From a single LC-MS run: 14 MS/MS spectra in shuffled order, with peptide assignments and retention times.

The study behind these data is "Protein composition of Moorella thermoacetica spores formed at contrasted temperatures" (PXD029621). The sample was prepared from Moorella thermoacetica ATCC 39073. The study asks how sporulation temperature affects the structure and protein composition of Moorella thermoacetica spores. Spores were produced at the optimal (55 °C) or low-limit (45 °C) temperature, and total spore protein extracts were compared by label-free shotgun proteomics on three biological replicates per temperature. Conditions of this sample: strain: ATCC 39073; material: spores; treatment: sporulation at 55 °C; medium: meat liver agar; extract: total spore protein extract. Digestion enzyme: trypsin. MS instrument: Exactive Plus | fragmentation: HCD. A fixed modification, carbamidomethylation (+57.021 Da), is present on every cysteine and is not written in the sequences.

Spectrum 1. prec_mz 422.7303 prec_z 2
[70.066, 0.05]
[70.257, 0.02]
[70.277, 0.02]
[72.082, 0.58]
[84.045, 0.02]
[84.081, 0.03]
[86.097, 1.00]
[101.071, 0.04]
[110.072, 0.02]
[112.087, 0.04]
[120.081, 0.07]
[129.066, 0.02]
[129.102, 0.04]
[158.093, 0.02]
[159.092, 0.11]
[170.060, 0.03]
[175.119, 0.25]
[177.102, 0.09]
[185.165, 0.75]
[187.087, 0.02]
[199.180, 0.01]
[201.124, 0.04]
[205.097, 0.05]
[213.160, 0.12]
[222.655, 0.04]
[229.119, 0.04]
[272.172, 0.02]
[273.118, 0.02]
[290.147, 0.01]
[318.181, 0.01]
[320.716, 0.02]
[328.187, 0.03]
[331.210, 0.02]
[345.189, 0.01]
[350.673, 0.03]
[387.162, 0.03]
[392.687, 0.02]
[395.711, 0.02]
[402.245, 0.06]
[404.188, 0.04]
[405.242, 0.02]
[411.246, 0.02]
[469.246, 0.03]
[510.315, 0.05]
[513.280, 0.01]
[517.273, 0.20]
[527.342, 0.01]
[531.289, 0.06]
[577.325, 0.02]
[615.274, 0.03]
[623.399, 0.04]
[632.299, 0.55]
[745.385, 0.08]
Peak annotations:
175.119: y1 +R
290.147: y2 +D
404.188: y3 +N
517.273: y4 +L
632.299: y5 +D
745.385: y6 +I
213.160: b2 +VI
328.187: b3 +D
158.093: y1-NH3
273.118: y2-NH3
387.162: y3-NH3
615.274: y5-NH3
185.165: a2
201.124: int ID-CO
229.119: int ID
72.082: V immonium
86.097: L/I immonium
112.087: R-NH3 immonium
Best match: VIDLNDR, firm
Elution time: 28.5 minutes

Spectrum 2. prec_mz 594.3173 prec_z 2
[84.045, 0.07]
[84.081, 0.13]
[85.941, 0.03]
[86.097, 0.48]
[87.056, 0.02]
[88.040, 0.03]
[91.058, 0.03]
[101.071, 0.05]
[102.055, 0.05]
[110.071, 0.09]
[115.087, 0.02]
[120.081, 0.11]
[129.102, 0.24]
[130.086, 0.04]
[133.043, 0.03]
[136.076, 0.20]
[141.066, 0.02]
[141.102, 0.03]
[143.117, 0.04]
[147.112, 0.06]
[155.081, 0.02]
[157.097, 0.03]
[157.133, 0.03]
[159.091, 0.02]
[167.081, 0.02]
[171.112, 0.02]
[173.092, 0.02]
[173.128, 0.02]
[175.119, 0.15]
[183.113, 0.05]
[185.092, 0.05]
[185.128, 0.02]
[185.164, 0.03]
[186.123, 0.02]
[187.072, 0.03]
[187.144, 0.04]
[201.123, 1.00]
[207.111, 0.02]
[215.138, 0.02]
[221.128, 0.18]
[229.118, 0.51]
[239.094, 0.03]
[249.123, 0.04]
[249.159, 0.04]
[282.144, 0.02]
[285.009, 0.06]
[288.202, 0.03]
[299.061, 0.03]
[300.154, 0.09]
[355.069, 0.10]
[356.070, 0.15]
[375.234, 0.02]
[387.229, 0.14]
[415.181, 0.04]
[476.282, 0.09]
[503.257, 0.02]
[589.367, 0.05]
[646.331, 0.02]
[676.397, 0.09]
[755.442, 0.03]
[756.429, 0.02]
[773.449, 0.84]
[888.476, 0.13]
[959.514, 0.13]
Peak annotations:
175.119: y1 +R
288.202: y2 +L
375.234: y3 +S
476.282: y4 +T
589.367: y5 +I
676.397: y6 +S
773.449: y7 +P
387.229: y7++
888.476: y8 +D
959.514: y9 +A
229.118: b2 +DL
300.154: b3 +A
415.181: b4 +D
755.442: y7-H2O
756.429: y7-NH3
282.144: b3-H2O
88.040: a1
201.123: a2
157.097: int PS-CO
157.133: int LA-CO
167.081: int PS-H2O
185.092: int PS
185.128: int LA
187.072: int AD
187.144: int IT-CO
215.138: int IT
86.097: L/I immonium
Best match: DLADPSITSLR, firm
Elution time: 48.2 minutes

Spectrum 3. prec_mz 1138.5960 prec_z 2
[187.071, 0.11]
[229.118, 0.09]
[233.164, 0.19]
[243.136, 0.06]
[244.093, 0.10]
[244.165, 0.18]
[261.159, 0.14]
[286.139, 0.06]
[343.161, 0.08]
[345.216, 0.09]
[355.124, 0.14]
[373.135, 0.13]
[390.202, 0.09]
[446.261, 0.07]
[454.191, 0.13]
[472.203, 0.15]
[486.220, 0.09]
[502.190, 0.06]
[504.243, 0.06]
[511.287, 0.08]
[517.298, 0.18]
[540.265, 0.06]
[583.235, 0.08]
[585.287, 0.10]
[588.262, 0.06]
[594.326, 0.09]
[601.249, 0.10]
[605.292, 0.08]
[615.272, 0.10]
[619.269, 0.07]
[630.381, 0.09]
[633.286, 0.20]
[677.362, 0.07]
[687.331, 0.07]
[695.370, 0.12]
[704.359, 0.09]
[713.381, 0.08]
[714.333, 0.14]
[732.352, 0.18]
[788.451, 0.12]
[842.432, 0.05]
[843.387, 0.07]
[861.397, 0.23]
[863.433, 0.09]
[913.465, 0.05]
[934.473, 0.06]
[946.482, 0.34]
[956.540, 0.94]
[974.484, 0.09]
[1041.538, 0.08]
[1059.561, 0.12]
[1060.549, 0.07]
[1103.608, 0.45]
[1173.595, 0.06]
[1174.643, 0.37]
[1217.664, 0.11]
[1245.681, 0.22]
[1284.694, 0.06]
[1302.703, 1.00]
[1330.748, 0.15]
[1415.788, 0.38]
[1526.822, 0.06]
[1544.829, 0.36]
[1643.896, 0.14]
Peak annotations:
244.165: y2 +PK
345.216: y3 +T
446.261: y4 +T
517.298: y5 +A
630.381: y6 +I
788.451: y8 +GT
956.540: y10 +PA
1103.608: y11 +F
1174.643: y12 +A
1245.681: y13 +A
1302.703: y14 +G
1415.788: y15 +I
1544.829: y16 +E
1643.896: y17 +V
261.159: b2 +FL
390.202: b3 +E
504.243: b5 +GG
633.286: b6 +E
732.352: b7 +V
861.397: b8 +E
974.484: b9 +I
1284.694: y14-H2O
1526.822: y16-H2O
615.272: b6-H2O
843.387: b8-H2O
233.164: a2
605.292: a6
704.359: a7
946.482: a9
187.071: int EG
229.118: int EV
243.136: int LE
244.093: int EGG
286.139: int GEV
343.161: int GGEV
373.135: int EGGE
511.287: int PAGTIA
Best match: FLEGGEVEIGAAFPAGTIATTPK, firm
Elution time: 66.9 minutes

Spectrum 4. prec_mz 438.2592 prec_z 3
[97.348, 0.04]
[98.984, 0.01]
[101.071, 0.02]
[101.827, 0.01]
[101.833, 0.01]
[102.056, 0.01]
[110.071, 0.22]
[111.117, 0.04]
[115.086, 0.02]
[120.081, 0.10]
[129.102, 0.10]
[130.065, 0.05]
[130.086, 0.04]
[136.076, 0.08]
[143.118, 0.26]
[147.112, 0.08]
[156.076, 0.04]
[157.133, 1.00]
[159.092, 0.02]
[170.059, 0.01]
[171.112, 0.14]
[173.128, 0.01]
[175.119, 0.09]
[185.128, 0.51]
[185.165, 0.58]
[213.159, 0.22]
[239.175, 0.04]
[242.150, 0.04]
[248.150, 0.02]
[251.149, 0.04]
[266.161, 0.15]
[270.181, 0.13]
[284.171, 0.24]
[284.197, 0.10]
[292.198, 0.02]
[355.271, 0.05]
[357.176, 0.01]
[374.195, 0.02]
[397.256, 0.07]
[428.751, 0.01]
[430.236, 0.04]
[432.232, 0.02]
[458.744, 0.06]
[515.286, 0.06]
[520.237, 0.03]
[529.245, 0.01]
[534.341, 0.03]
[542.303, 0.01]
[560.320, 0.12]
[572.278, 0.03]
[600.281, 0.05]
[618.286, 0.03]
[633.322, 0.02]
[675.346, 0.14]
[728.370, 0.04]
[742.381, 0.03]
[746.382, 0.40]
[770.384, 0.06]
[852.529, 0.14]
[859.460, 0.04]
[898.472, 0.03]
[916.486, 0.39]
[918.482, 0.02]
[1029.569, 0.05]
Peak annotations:
147.112: y1 +K
284.171: y2 +H
397.256: y3 +L
560.320: y4 +Y
675.346: y5 +D
746.382: y6 +A
859.460: y7 +I
430.236: y7++
916.486: y8 +G
458.744: y8++
1029.569: y9 +L
515.286: y9++
185.128: b2 +AL
284.197: b3 +V
129.102: y1-H2O
130.086: y1-NH3
266.161: y2-H2O
728.370: y6-H2O
898.472: y8-H2O
157.133: a2
143.118: int LG-CO
171.112: int LG
185.165: int LV-CO
213.159: int LV
242.150: int GIA
251.149: int LH
270.181: int VLG
357.176: int GIAD
110.071: H immonium
136.076: Y immonium
Best match: ALVLGIADYLHK, firm
Elution time: 61.6 minutes

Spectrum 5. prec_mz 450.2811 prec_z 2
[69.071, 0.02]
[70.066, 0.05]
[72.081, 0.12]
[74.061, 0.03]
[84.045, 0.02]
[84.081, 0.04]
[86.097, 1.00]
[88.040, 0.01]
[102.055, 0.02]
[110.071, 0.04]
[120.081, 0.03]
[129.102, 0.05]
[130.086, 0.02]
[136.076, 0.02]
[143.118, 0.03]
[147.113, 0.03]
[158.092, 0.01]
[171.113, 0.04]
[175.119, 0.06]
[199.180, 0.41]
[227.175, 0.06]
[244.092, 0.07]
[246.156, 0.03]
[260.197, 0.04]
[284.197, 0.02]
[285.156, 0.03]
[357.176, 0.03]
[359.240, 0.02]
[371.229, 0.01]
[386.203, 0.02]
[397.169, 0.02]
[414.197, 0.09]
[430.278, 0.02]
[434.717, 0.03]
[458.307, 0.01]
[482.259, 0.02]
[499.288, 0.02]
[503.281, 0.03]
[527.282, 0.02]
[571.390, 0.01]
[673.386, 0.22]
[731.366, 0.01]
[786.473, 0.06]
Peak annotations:
147.113: y1 +K
260.197: y2 +I
503.281: y4 +NE
673.386: y6 +GI
786.473: y7 +I
227.175: b2 +II
284.197: b3 +G
129.102: y1-H2O
130.086: y1-NH3
371.229: y3-H2O
199.180: a2
143.118: int IG-CO
171.113: int IG
244.092: int NE
285.156: int GIN
357.176: int INE
414.197: int GINE
84.045: E-H2O immonium
84.081: K-NH3 immonium
86.097: L/I immonium
102.055: E immonium
Best match: IIGINEIK, firm
Elution time: 44.3 minutes

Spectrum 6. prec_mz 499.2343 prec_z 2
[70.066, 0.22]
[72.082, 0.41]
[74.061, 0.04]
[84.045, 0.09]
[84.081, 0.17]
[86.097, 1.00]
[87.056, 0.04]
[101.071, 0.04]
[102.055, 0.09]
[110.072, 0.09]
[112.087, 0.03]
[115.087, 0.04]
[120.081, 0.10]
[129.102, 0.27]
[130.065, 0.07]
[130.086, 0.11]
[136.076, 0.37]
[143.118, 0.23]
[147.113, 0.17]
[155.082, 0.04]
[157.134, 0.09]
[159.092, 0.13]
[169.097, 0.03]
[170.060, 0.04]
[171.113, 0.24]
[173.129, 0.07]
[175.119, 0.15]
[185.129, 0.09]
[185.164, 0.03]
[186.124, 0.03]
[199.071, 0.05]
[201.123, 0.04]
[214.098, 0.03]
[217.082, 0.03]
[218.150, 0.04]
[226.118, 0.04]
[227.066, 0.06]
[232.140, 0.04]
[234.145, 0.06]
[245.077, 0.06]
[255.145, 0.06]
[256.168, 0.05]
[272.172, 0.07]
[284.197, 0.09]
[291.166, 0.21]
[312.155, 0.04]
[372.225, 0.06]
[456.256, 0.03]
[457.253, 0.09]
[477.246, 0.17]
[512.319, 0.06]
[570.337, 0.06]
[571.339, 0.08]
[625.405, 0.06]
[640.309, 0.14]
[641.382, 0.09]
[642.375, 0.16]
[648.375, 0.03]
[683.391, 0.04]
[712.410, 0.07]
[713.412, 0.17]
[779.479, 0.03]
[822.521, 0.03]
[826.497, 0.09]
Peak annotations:
147.113: y1 +K
234.145: y2 +S
291.166: y3 +G
477.246: y4 +W
640.309: y5 +Y
245.077: b2 +ED
129.102: y1-H2O
130.086: y1-NH3
227.066: b2-H2O
102.055: a1
217.082: a2
84.045: E-H2O immonium
84.081: K-NH3 immonium
86.097: L/I immonium
136.076: Y immonium
159.092: W immonium
Best match: EDIYWGSK, firm
Likely co-fragmented peptide: AVLAAIANPR, charge 2, m/z 498.30; its peaks: b2 171.113, y1 175.119, y2 272.172, b3 284.197, y4 457.253, y5 570.337, y7 712.410
Elution time: 39.0 minutes

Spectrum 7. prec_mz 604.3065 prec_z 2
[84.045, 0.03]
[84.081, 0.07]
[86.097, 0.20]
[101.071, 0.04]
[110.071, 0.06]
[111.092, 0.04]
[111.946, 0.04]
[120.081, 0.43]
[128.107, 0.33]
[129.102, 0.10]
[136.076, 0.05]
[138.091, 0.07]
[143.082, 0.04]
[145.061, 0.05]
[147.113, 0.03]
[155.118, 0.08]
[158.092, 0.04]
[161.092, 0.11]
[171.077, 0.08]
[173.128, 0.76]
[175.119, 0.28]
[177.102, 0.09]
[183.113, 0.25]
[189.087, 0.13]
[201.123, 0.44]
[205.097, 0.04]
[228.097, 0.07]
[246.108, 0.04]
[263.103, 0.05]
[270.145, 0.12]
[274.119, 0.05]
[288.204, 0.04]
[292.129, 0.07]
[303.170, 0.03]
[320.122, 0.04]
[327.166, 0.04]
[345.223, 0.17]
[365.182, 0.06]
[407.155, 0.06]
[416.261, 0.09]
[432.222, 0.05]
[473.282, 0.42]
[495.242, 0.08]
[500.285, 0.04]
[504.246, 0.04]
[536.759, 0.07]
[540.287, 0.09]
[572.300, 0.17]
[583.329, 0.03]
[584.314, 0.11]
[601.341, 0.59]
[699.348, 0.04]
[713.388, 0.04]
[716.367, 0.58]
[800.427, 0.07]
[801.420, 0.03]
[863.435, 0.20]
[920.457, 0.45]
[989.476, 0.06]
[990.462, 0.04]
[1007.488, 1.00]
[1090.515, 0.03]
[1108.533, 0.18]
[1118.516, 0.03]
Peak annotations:
175.119: y1 +R
288.204: y2 +I
345.223: y3 +G
416.261: y4 +A
473.282: y5 +G
601.341: y6 +Q
716.367: y7 +D
863.435: y8 +F
432.222: y8++
920.457: y9 +G
1007.488: y10 +S
504.246: y10++
1108.533: y11 +T
201.123: b2 +VT
158.092: y1-NH3
584.314: y6-NH3
699.348: y7-NH3
989.476: y10-H2O
990.462: y10-NH3
495.242: y10-H2O++
183.113: b2-H2O
270.145: b3-H2O
327.166: b4-H2O
173.128: a2
145.061: int SG
161.092: int TS-CO
171.077: int TS-H2O
177.102: int GF-CO
189.087: int TS
205.097: int GF
228.097: int TSG-H2O
246.108: int TSG
263.103: int FD
274.119: int SGF-H2O
292.129: int SGF
320.122: int GFD
407.155: int SGFD
84.045: Q-NH3 immonium
86.097: L/I immonium
101.071: Q immonium
120.081: F immonium
Best match: VTSGFDQGAGIR, firm
Elution time: 31.9 minutes

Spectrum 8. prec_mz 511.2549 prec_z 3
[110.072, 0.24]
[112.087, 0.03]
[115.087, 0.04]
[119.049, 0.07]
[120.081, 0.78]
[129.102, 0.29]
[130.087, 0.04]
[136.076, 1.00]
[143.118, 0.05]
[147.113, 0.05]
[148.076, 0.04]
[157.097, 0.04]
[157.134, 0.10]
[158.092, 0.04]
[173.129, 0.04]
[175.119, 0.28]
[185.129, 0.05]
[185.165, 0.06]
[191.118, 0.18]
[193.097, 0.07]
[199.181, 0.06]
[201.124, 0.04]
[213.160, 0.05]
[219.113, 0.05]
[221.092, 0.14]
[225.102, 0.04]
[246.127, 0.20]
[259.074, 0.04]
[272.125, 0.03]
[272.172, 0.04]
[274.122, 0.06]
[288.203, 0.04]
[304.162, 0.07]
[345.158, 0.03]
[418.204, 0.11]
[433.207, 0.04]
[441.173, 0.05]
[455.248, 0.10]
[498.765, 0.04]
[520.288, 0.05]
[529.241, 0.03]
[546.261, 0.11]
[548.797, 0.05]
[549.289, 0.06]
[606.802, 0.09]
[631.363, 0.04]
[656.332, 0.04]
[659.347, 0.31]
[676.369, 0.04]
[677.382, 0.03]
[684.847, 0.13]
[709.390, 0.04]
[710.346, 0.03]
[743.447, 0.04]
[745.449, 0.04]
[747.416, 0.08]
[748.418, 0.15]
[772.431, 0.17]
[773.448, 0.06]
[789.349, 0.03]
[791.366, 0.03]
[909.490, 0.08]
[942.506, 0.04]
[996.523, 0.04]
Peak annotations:
175.119: y1 +R
304.162: y2 +E
418.204: y4 +GG
546.261: y5 +Q
659.347: y6 +L
772.431: y7 +I
909.490: y8 +H
455.248: y8++
996.523: y9 +S
498.765: y9++
549.289: y10++ +T
606.802: y11++ +D
656.332: y12++ +V
684.847: y13++ +G
221.092: b2 +YG
158.092: y1-NH3
529.241: y5-NH3
193.097: a2
129.102: int GV-CO
157.097: int GV
272.125: int GVD
441.173: int DTSH
110.072: H immonium
112.087: R-NH3 immonium
136.076: Y immonium
Best match: YGVDTSHILQGGER, firm
Elution time: 40.1 minutes

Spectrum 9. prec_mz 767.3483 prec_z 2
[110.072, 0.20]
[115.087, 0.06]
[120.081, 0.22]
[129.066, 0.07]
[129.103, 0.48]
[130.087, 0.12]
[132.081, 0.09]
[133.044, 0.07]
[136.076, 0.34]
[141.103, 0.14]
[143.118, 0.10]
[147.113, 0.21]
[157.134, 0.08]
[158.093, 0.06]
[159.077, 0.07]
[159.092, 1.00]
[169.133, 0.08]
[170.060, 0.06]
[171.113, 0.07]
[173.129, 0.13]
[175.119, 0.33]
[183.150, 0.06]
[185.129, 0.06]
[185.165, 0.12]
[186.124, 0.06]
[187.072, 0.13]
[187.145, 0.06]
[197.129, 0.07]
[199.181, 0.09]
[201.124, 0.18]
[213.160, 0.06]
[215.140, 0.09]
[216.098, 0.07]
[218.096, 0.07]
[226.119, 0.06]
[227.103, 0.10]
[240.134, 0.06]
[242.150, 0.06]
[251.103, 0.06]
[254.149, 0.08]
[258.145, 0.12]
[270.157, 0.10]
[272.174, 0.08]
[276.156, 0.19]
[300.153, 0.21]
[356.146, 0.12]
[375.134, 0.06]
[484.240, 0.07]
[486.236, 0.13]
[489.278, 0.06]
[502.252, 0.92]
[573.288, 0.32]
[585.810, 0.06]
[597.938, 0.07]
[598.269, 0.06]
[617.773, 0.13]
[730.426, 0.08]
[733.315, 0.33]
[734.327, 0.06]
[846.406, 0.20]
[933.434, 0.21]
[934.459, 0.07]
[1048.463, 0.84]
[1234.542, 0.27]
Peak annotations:
147.113: y1 +K
276.156: y2 +E
502.252: y4 +PE
573.288: y5 +A
733.315: y6 +C
846.406: y7 +L
933.434: y8 +S
1048.463: y9 +D
1234.542: y10 +W
617.773: y10++
187.072: b2 +AD
300.153: b3 +I
486.236: b4 +W
129.103: y1-H2O
130.087: y1-NH3
258.145: y2-H2O
484.240: y4-H2O
159.077: a2
173.129: int SL-CO
201.124: int SL
227.103: int PE
356.146: int PEE
133.044: C(cam) immonium
159.092: W immonium
Best match: ADIWDSLCAPEEK, firm
Elution time: 50.5 minutes

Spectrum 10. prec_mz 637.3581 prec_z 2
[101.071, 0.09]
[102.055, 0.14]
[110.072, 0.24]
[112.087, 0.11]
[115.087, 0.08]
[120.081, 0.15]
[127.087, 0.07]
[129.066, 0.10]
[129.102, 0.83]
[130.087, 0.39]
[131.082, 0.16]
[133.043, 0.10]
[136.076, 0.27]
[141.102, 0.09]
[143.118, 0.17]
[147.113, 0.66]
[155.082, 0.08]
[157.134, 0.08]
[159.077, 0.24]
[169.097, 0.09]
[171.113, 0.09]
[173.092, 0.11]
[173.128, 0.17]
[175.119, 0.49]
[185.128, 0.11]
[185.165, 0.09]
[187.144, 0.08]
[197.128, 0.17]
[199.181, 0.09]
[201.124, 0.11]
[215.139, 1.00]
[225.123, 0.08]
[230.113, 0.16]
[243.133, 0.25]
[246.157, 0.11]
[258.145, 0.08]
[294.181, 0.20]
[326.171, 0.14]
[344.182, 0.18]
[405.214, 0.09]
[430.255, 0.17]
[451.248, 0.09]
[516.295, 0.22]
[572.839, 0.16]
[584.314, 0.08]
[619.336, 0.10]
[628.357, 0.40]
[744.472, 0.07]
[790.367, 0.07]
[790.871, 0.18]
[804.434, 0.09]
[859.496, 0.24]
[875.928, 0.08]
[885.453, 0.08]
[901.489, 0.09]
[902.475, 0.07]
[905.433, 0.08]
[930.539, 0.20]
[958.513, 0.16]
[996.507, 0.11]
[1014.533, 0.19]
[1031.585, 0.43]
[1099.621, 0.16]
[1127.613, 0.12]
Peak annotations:
147.113: y1 +K
744.472: y7
859.496: y8 +D
430.255: y8++
930.539: y9 +A
1031.585: y10 +T
516.295: y10++
572.839: y11++ +I
243.133: b2 +EI
344.182: b3 +T
1014.533: b10
1127.613: b11 +I
129.102: y1-H2O
130.087: y1-NH3
225.123: b2-H2O
326.171: b3-H2O
996.507: b10-H2O
102.055: a1
215.139: a2
628.357: precursor-H2O++
131.082: int AS-CO
143.118: int GI-CO
155.082: int TA-H2O
157.134: int LA-CO
159.077: int AS
171.113: int GI
173.092: int TA
185.128: int LA
258.145: int SGI
112.087: R-NH3 immonium
Best match: EITADRLASGIK, firm
Elution time: 31.0 minutes

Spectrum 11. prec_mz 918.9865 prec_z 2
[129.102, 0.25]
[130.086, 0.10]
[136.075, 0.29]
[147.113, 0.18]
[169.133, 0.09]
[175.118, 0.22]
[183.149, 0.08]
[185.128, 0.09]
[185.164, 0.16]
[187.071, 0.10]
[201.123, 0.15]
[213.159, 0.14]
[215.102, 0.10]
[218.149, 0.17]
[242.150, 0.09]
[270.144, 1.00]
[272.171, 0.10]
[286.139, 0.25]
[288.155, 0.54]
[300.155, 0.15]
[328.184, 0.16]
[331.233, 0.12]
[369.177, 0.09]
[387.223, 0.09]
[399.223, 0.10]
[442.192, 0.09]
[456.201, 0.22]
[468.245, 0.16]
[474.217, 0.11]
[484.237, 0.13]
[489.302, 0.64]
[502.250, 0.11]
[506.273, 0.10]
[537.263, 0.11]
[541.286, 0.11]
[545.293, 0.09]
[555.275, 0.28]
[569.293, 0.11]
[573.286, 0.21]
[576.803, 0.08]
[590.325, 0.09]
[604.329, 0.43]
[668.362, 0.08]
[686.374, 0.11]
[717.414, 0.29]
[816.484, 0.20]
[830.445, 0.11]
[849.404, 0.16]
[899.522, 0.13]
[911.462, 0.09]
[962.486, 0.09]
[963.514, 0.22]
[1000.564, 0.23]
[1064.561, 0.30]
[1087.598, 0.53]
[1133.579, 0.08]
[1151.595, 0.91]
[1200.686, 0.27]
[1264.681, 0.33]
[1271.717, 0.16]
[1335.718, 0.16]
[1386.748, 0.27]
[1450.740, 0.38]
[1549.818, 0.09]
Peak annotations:
147.113: y1 +K
218.149: y2 +A
331.233: y3 +L
489.302: y5 +GT
604.329: y6 +D
717.414: y7 +I
816.484: y8 +V
963.514: y9 +M[Oxidation]
1064.561: y10 +T
1151.595: y11 +S
1264.681: y12 +L
1335.718: y13 +A
668.362: y13++
1450.740: y14 +D
1549.818: y15 +V
288.155: b3 +SSI
387.223: b4 +V
502.250: b5 +D
573.286: b6 +A
686.374: b7 +L
129.102: y1-H2O
130.086: y1-NH3
201.123: y2-NH3
899.522: y9-CH4SO
1000.564: y10-CH4SO
1087.598: y11-CH4SO
1133.579: y11-H2O
1200.686: y12-CH4SO
1271.717: y13-CH4SO
1386.748: y14-CH4SO
270.144: b3-H2O
484.237: b5-H2O
555.275: b6-H2O
545.293: a6
185.128: int AL
185.164: int IV-CO
187.071: int DA
213.159: int IV
215.102: int VD
286.139: int VDA
300.155: int DAL
328.184: int IVD
399.223: int IVDA
Best match: SSIVDALSTM[Oxidation]VIDGTLAK, firm
Elution time: 75.5 minutes

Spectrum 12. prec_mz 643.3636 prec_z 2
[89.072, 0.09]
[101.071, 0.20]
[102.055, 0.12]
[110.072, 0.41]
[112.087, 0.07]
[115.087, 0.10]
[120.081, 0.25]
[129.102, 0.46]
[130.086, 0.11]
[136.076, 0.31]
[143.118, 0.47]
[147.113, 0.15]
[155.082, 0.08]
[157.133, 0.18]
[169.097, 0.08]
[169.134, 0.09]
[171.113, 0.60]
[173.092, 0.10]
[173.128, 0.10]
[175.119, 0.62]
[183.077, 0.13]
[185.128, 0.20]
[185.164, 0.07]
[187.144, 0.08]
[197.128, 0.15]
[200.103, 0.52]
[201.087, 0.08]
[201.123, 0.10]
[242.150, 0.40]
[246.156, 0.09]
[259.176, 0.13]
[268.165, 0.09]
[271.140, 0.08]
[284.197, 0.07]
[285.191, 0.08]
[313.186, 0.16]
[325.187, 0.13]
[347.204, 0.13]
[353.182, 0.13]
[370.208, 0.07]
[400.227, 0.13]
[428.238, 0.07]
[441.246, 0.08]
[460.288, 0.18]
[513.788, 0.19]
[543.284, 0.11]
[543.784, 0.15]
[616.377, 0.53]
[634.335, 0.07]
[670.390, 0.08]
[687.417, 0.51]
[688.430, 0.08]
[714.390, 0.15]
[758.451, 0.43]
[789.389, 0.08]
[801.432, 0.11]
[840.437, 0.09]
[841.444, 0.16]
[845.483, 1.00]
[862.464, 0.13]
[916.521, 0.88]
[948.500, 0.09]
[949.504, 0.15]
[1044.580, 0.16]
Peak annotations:
175.119: y1 +R
246.156: y2 +A
347.204: y3 +T
460.288: y4 +I
616.377: y6 +GV
687.417: y7 +A
758.451: y8 +A
845.483: y9 +S
916.521: y10 +A
1044.580: y11 +Q
171.113: b2 +GL
242.150: b3 +A
370.208: b4 +Q
441.246: b5 +A
670.390: y7-NH3
513.788: y11-H2O++
353.182: b4-NH3
143.118: a2
155.082: int TA-H2O
157.133: int LA-CO
173.092: int TA
185.128: int LA
200.103: int AQ
271.140: int AQA
313.186: int LAQ
101.071: Q immonium
112.087: R-NH3 immonium
Best match: GLAQASAAGVITAR, firm
Elution time: 39.8 minutes

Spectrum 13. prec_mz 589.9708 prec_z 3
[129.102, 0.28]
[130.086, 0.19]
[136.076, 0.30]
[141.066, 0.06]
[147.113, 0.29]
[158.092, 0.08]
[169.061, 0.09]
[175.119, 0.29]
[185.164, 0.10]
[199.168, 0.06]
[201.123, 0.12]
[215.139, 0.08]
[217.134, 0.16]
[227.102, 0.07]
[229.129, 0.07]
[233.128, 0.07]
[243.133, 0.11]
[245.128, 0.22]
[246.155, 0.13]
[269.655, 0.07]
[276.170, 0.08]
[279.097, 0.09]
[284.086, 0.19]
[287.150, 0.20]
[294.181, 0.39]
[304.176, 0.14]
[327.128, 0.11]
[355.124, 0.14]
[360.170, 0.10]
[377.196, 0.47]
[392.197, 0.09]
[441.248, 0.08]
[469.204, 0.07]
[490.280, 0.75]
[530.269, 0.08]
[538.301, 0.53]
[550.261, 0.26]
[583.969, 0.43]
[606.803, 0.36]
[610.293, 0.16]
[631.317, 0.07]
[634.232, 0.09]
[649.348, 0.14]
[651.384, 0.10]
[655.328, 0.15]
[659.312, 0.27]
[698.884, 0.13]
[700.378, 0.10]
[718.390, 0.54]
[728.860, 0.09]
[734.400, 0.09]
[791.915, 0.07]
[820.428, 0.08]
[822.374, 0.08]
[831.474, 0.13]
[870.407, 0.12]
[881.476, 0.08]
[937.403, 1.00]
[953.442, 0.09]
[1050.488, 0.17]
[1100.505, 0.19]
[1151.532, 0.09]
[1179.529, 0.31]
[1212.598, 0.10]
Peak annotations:
147.113: y1 +K
294.181: y2 +F
441.248: y3 +F
538.301: y4 +P
269.655: y4++
651.384: y5 +L
881.476: y7 +TE
649.348: y10++ +RPY
698.884: y11++ +V
734.400: y12++ +A
791.915: y13++ +D
820.428: y14++ +G
129.102: y1-H2O
130.086: y1-NH3
276.170: y2-H2O
169.061: b2-NH3
284.086: b3-NH3
355.124: b4-NH3
610.293: b6-NH3
870.407: b8-NH3
1100.505: b10-NH3
550.261: b10-H2O++
1212.598: b11-H2O
606.803: b11-H2O++
655.328: b12-H2O++
728.860: b13-H2O++
158.092: a2
583.969: precursor-H2O+++
215.139: int EL-CO
217.134: int PF-CO
243.133: int EL
245.128: int PF
392.197: int PFF
136.076: Y immonium
Best match: QGDAVRPYTELPFFK, good
Elution time: 61.8 minutes

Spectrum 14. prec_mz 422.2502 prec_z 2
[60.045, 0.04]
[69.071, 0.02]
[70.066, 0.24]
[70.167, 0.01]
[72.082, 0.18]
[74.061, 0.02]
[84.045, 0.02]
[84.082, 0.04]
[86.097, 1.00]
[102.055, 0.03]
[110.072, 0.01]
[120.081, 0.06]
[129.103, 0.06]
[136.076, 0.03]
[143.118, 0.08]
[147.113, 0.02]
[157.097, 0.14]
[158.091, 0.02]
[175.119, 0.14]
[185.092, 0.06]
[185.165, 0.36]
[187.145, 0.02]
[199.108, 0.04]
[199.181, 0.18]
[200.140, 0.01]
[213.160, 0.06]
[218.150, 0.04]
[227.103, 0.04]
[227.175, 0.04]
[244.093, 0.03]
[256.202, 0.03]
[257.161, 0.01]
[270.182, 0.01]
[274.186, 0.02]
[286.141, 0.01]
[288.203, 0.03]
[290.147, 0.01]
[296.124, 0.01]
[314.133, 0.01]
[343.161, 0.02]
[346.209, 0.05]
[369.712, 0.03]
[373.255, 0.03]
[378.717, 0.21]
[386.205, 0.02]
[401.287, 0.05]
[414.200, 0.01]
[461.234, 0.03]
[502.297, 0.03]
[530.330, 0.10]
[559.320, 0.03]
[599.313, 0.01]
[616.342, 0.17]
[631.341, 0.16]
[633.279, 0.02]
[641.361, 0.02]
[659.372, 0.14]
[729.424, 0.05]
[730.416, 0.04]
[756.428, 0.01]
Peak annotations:
147.113: y1 +K
218.150: y2 +A
346.209: y4 +GA
461.234: y5 +D
631.341: y7 +GL
730.416: y8 +V
213.160: b2 +LV
270.182: b3 +G
129.103: y1-H2O
200.140: y2-H2O
185.165: a2
157.097: int VG
244.093: int DGA
286.141: int GLD
343.161: int GLDG
72.082: V immonium
84.082: K-NH3 immonium
86.097: L/I immonium
Best match: LVGLDGAAK, firm
Likely co-fragmented peptide: SPEELIR, charge 2, m/z 422.23; its peaks: y1 175.119, b2 185.092, y2 288.203, b3 314.133, y3 401.287, y4 530.330, y5 659.372, y6 756.428
Elution time: 30.6 minutes